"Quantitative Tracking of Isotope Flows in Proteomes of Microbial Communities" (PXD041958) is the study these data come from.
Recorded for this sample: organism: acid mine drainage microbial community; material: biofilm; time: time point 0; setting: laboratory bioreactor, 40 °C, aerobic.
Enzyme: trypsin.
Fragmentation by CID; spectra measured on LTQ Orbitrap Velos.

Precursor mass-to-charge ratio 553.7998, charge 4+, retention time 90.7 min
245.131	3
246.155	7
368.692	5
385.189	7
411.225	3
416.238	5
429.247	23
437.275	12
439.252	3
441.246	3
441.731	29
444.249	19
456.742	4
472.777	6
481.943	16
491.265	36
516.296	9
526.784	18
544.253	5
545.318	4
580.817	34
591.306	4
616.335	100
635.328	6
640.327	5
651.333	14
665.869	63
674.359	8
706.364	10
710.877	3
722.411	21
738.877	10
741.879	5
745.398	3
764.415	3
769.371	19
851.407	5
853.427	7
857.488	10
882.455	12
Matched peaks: b7^2+ (385.189) | y11^3+ (411.225) | y7^2+ (416.238) | b8^2+ (441.731) | y12^3+ (444.249) | y8^2+ (472.777) | y13^3+ (481.943) | b9^2+ (491.265) | y9^2+ (516.296) | b10^2+ (526.784) | y10^2+ (580.817) | b11^2+ (591.306) | y11^2+ (616.335) | b6 (640.327) | y12^2+ (665.869) | y13^2+ (722.411) | b7 (769.371) | b8 (882.455)
Potential peptides:
1) KPEVDAQ[Deamidated]LVAESIASQLEKR (0.90)
Precursor error: -2.1 ppm; Bond coverage: 8 of 19; Neutral mass: 2211.170 Da; Residues whose order the peaks leave open: K1-A6, A14-R20